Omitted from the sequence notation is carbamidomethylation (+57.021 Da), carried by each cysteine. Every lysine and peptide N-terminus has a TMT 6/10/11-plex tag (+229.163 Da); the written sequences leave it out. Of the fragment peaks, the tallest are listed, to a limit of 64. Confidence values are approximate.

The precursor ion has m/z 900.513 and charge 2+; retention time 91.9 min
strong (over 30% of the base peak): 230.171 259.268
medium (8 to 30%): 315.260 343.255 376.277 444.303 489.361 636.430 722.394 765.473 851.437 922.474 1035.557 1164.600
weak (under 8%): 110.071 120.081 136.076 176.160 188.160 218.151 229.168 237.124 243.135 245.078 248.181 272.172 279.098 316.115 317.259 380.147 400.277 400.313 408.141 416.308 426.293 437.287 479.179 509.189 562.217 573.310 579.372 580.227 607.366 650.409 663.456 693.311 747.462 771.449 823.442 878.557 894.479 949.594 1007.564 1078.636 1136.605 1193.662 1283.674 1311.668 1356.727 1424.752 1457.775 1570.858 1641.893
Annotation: y1 = 376.28, y2 = 489.36, y3 = 636.43, y4 = 765.47, y5 = 878.56, y6 = 949.59, y7 = 1078.64, y8 = 1193.66, y9 = 1356.73, y10 = 1457.78, b1 = 343.26, b2 = 444.30, b3 = 607.37, b4 = 722.39, b5 = 851.44, b6 = 922.47, b7 = 1035.56, b8 = 1164.60, b9 = 1311.67, b10 = 1424.75, y4-H2O = 747.46, b2-H2O = 426.29, a1 = 315.26, a2 = 416.31, a3 = 579.37, a5 = 823.44, a6 = 894.48, a7 = 1007.56, a8 = 1136.61, a9 = 1283.67, internal-IE = 243.14, internal-DE = 245.08, internal-YD = 279.10, internal-DEA = 316.12, internal-TYD = 380.15, internal-YDE = 408.14, internal-YDEA = 479.18, internal-TYDE = 509.19, immonium F = 120.08, immonium Y = 136.08, tag ion = 230.17
Top candidate: ITYDEAIEFLK (very high, 99%)
Elemental formula: C79[13C]8H136N14[15N]2O24; Monoisotopic mass: 1799.0122 Da; Share of listed intensity explained: 68%; Cleavages seen: 10 of 10; Organism: Bacillus subtilis; Residues whose order the peaks leave open: none

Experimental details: Organism of origin: Bacillus subtilis PY79. Conditions of this sample: strain: PY79; material: mature spores; extract: high pH reversed-phase peptide fraction; fraction: 4. The digesting enzyme was trypsin. Data acquired on Orbitrap Fusion.